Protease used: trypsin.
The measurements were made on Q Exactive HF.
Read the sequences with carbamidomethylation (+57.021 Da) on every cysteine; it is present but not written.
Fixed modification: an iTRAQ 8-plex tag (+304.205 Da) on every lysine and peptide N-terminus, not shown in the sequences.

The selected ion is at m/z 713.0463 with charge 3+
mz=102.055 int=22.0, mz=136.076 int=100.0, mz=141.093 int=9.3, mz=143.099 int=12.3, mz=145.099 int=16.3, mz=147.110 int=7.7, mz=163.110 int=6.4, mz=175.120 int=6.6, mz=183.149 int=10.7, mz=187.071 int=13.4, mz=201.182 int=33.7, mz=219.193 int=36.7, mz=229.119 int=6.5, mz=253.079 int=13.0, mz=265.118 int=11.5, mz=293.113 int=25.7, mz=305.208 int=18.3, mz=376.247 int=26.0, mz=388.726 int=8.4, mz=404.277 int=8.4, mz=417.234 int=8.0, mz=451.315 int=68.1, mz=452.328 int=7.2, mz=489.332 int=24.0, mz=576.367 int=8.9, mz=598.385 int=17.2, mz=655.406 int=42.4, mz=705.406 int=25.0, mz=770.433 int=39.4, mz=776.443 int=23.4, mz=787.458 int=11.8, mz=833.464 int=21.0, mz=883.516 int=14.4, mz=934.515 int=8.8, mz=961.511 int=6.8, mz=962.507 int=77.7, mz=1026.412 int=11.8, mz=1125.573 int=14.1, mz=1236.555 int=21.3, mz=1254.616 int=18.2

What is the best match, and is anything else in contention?
#1 ALSEAGEYELN(deam)GFK | 99%

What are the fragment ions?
{"y1": 451.315, "y2": 598.385, "y3": 655.406, "y4": 770.433, "y5": 883.516, "b1": 376.247, "b2": 489.332, "b3": 576.367, "b4": 705.406, "b5": 776.443, "b6": 833.464, "b7": 962.507, "b8": 1125.573, "b9": 1254.616, "a7": 934.515, "internal-GE": 187.071, "internal-LN(deam)": 229.119, "internal-EY-CO": 265.118, "internal-EY": 293.113, "immonium E": 102.055, "immonium Y": 136.076}

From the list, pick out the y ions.
y1, y2, y3, y4 and y5.

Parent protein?
Putative glycine--tRNA ligase (C7M84_013897, A0A3R7Q420), residues 134 to 147.

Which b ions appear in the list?
b1, b2, b3, b4, b5, b6, b7, b8 and b9.